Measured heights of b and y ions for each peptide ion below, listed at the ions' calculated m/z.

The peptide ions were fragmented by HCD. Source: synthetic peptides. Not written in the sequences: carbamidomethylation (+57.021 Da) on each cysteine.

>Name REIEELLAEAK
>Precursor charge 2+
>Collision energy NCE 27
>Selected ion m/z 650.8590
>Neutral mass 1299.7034
147.113 [36] y1; 218.150 [100] y2; 286.151 [2] b2
347.193 [18] y3; 385.706 [8] b6^2; 418.230 [22] y4
442.248 [24] b7^2; 477.766 [28] b8^2; 528.278 [8] b4
531.314 [7] y5; 542.288 [10] b9^2; 577.806 [2] b10^2
644.398 [7] y6; 657.320 [16] b5; 770.404 [25] b6
773.440 [4] y7; 883.488 [33] b7; 954.525 [31] b8
1015.567 [2] y9; 1083.568 [76] b9; 1144.610 [3] y10
1154.605 [31] b10

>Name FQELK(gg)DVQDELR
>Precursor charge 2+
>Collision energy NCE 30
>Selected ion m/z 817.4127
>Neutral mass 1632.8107
175.119 [13] y1; 276.134 [66] b2; 288.203 [18] y2
405.177 [57] b3; 417.246 [17] y3; 518.261 [12] b4
532.273 [20] y4; 558.786 [11] y8^2; 615.328 [12] y9^2
660.331 [36] y5; 679.849 [9] y10^2; 743.878 [5] y11^2
759.400 [35] y6; 760.399 [59] b5; 874.427 [100] y7
875.426 [23] b6; 974.494 [5] b7; 1102.553 [2] b8
1116.564 [63] y8; 1217.580 [2] b9; 1229.648 [41] y9
1346.622 [2] b10; 1358.691 [48] y10

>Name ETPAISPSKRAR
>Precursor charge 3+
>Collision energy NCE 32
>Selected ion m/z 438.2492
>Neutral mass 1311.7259
175.119 [4] y1; 231.098 [5] b2; 246.156 [1] y2
357.722 [13] y6^2; 401.238 [41] y7^2; 457.780 [63] y8^2
493.299 [89] y9^2; 541.825 [100] y10^2; 714.437 [5] y6
801.469 [4] y7; 914.553 [2] y8

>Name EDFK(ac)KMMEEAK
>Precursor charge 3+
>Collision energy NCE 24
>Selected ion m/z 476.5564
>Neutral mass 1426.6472
147.113 [18] y1; 218.150 [35] y2; 245.077 [4] b2
304.141 [8] y5^2; 347.193 [16] y3; 369.662 [4] y6^2
433.709 [100] y7^2; 476.235 [98] y4; 518.762 [96] y8^2
592.296 [81] y9^2; 607.276 [82] y5; 649.810 [25] y10^2
738.316 [27] y6; 866.411 [4] y7

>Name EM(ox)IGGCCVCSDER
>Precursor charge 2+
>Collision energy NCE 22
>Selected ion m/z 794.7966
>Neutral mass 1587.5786
175.119 [12] y1; 277.085 [50] b2; 304.162 [28] y2
390.169 [28] b3; 419.188 [16] y3; 447.191 [10] b4
504.212 [5] b5; 506.221 [43] y4; 543.194 [5] y8^2
571.705 [5] y9^2; 600.216 [25] y10^2; 656.758 [100] y11^2
664.243 [7] b6; 666.251 [99] y5; 730.275 [7] y12^2
765.320 [26] y6; 824.274 [2] b7; 923.342 [12] b8
925.350 [42] y7; 1083.373 [5] b9; 1085.381 [22] y8
1142.402 [37] y9; 1170.405 [2] b10; 1199.424 [84] y10
1285.432 [6] b11; 1312.508 [39] y11; 1414.474 [2] b12

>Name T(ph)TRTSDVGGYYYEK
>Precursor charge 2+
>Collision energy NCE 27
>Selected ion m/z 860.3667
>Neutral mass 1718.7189
147.113 [15] y1; 276.155 [14] y2; 439.219 [17] y3
602.282 [11] y4; 719.336 [11] y12^2; 742.277 [5] b6
769.860 [100] y13^2; 822.367 [4] y6; 879.388 [10] y7
978.457 [33] y8; 1180.516 [4] y10; 1281.563 [10] y11

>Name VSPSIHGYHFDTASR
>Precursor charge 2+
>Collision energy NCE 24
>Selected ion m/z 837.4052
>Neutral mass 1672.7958
434.236 [12] y4; 484.277 [4] b5; 595.771 [14] y10^2
621.336 [13] b6; 652.313 [6] y11^2; 678.357 [5] b7
696.331 [6] y6; 744.355 [100] y13^2; 787.871 [18] y14^2
833.390 [11] y7; 841.420 [5] b8; 996.453 [6] y8
1053.475 [31] y9; 1190.534 [25] y10; 1240.575 [8] b11
1390.650 [4] y12